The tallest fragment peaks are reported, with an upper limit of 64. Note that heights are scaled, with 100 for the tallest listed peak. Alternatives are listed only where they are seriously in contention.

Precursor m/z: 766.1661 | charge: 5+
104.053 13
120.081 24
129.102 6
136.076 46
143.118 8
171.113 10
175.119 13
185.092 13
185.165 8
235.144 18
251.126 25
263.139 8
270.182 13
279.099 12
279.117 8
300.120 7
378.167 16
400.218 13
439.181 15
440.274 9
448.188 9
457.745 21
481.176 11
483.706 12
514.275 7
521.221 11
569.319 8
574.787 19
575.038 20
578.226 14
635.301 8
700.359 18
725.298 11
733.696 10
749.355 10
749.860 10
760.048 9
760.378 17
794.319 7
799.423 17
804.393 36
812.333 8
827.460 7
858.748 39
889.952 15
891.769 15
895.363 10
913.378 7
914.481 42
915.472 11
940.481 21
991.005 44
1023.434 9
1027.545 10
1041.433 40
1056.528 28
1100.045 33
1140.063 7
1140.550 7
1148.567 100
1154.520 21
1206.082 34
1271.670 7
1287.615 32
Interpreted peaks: y19++ = 1148.567, imm Y = 136.076, y16++ = 991.005, b10 = 1041.433, y21+++ = 858.748, y20+++ = 804.393, y20++ = 1206.082, y18++ = 1100.045, y21++ = 1287.615, y17++ = 1056.528, a2 = 251.126, imm F = 120.081, y15++ = 940.481, b11 = 1154.520, internal VY-CO = 235.144, y5 = 700.359, y6 = 799.423, internal VYD = 378.167, y14++ = 889.952, y22+++ = 891.769, b5 = 578.226, y1 = 175.119, imm M = 104.053, internal PS = 185.092, internal GLV = 270.182, y6++ = 400.218, internal YD = 279.099, b6 = 725.298, b4 = 481.176, y8 = 1027.545, y18+++ = 733.696, b8-H2O = 895.363, internal GL = 171.113, y3 = 440.274, b10-H2O = 1023.434, b2 = 279.117, internal GL-CO = 143.118, b7 = 812.333, internal VY = 263.139, y4 = 569.319, b8 = 913.378, b7-H2O = 794.319, y19-NH3++ = 1140.063, internal SDP = 300.120, y8++ = 514.275
Candidate sequences:
- MFSDPFSTAGLVYDPSMTTGFRYEVLDVMEHKR: confident
Modified residues: none
Theoretical neutral mass: 3825.7841 Da
Mass error: +2.6 ppm
Bond coverage: 22 of 32
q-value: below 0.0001
Species: Methanococcus maripaludis
Precursor neutral mass: 3825.794 Da

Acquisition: Species in the dataset: Nitratidesulfovibrio vulgaris str. Hildenborough and Methanococcus maripaludis S2. Sample details: treatment: monoculture; material: whole cells; medium: CCMA medium, anaerobic, 37 °C; time: stationary phase. Enzyme used for proteolysis: trypsin. The measurements used Orbitrap Exploris 480 as the mass spectrometer and HCD for fragmentation.